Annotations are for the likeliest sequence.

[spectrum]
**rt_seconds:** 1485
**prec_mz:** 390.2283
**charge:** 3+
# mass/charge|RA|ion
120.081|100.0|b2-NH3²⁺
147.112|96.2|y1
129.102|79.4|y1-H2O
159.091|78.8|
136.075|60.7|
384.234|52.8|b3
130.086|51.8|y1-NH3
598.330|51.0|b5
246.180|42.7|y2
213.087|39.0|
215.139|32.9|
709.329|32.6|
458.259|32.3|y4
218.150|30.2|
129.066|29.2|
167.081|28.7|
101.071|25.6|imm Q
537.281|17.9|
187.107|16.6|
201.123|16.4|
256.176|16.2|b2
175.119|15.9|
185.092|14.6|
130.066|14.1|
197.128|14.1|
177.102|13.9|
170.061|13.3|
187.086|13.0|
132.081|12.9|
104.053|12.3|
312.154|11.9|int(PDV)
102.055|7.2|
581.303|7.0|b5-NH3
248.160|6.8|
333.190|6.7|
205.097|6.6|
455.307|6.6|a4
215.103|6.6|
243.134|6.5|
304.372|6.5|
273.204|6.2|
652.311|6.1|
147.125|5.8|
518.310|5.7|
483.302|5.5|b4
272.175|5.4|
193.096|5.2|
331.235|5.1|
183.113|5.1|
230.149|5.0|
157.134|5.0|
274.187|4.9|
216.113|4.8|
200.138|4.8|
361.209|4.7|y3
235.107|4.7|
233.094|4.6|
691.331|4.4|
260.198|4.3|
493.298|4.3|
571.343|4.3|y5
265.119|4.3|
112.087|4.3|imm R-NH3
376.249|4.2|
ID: RVQVDLPDVK
Probability: 99%
Modifications: none; Formula: C51H89N15O16; Precursor mass error: +1.6 ppm; Bond coverage: 8 of 9; Measured neutral mass: 1167.663 Da; Stretches of unproven order: R1-V2

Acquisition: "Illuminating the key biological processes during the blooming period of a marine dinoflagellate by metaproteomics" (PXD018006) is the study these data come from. The material is from Prorocentrum donghaiense. Sample details: material: cells (field phytoplankton); setting: coastal sea, dinoflagellate bloom area; extract: tryptic peptides, high-pH reversed-phase fraction. Digestion was done with trypsin. The mass spectrometer used was Q Exactive HF, with HCD as the fragmentation method.